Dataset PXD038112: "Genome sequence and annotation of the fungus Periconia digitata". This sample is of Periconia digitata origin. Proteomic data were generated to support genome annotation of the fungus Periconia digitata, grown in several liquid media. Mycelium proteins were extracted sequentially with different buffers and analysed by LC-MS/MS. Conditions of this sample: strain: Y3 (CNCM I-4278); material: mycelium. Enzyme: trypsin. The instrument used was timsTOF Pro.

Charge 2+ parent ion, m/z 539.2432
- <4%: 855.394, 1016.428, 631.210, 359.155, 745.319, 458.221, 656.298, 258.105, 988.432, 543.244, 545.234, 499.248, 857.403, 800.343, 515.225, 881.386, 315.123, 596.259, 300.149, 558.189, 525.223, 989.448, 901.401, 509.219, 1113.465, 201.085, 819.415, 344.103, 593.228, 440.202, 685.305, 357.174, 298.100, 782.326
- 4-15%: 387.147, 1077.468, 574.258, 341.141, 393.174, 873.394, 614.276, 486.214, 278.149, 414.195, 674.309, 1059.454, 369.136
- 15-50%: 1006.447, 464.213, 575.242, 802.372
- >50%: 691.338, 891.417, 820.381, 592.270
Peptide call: ADAEVQADMK
Match probability: 99%
Modified residues: none
Formula: C43H72N12O18S
Monoisotopic mass: 1076.4808 Da
Explained intensity: 88%
Bond coverage: 8 of 9
Source protein: Heat shock protein 70 (PDIGIT_LOCUS3499, A0A9W4XRU6)
Residues: 77-86
Measured neutral mass: 1076.472 Da
Peptide ends: one end was not made by the enzyme
Residues the ladder does not order: M9-K10
Annotation:
- 201.085: internal AE
- 258.105: b3
- 278.149: y2
- 357.174: internal EVQ
- 359.155: a4
- 369.136: b4-H2O
- 387.147: b4
- 393.174: y3
- 414.195: internal VQAD
- 458.221: a5
- 464.213: y4
- 486.214: b5
- 574.258: y5-H2O
- 575.242: y5-NH3
- 592.270: y5
- 596.259: b6-H2O
- 614.276: b6
- 674.309: y6-NH3
- 685.305: b7
- 691.338: y6
- 782.326: b8-H2O
- 800.343: b8
- 802.372: y7-H2O
- 820.381: y7
- 873.394: y8-H2O
- 891.417: y8
- 988.432: y9-H2O
- 1006.447: y9